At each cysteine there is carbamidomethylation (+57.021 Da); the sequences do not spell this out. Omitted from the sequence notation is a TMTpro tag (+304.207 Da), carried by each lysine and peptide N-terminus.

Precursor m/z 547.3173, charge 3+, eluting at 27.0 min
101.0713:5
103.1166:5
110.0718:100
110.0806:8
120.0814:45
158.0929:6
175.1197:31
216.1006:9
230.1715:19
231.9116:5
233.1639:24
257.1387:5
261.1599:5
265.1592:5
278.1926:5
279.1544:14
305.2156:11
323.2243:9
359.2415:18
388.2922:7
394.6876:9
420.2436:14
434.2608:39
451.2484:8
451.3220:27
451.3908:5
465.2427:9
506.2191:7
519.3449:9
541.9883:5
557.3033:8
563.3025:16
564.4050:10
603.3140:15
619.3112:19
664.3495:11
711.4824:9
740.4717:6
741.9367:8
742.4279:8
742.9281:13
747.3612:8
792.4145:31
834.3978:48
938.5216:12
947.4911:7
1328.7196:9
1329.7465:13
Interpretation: EETQHFIK (confident, 99%)
Chemical formula: C62[13C]14H120N14[15N]4O21; Mass error: +4.5 ppm; Matched intensity: 45%; Cleavages seen: 7 of 7; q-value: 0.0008; Protein match: AP-4 complex accessory subunit Tepsin (Tepsin, Q3U3N6); Species: Mus musculus; Neutral mass: 1638.930 Da; Stretches of unproven order: none
Ions assigned:
101.0713	imm Q
110.0718	imm H
120.0814	imm F
261.1599	int. FI
305.2156	whole tag
434.2608	b1
451.3220	y1
465.2427	b5^2
563.3025	b2
564.4050	y2
664.3495	b3
711.4824	y3
792.4145	b4

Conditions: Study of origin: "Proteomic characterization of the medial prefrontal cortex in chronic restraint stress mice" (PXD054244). Organism: Mus musculus. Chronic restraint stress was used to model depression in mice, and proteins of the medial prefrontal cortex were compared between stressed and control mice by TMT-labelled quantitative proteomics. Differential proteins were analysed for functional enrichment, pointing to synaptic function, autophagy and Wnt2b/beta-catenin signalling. The sample: material: medial prefrontal cortex. For digestion, trypsin was used. What were the spectra measured on? Orbitrap Fusion Lumos.